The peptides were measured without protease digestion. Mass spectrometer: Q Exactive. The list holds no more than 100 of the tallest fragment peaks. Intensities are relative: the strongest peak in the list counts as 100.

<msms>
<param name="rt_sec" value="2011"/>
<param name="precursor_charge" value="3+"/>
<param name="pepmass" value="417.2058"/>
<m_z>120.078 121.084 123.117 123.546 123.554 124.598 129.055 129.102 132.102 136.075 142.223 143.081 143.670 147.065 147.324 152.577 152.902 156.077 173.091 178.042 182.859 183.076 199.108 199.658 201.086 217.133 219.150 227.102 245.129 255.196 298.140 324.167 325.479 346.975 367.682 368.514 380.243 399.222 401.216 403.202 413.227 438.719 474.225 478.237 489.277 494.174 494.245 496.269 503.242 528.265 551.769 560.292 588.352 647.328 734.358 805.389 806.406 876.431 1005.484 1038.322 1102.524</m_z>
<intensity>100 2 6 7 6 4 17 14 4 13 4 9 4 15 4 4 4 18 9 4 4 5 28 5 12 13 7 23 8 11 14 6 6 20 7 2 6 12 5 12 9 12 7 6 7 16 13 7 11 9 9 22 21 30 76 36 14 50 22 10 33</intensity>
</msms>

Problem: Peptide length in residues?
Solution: 11 residues long.

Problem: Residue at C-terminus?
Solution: H, histidine.

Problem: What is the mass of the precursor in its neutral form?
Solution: (m/z − 1.00728) × 3 = 1248.596 Da.

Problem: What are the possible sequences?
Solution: FPEAASSFRTH
Estimated probability: 99%

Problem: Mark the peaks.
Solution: immonium F (120.078); internal AA (143.081); y1 (156.077); internal EA-CO (173.091); internal EA-H2O (183.076); internal PE-CO (199.108); internal EA (201.086); a2 (217.133); internal PE (227.102); b2 (245.129); internal PEA (298.140); y5²⁺ (324.167); y6²⁺ (367.682); y7²⁺ (403.202); y3 (413.227); y8²⁺ (438.719); y9²⁺ (503.242); y10²⁺ (551.769); y4 (560.292); y5 (647.328); y6 (734.358); y7 (805.389); y8 (876.431); y9 (1005.484); y10 (1102.524)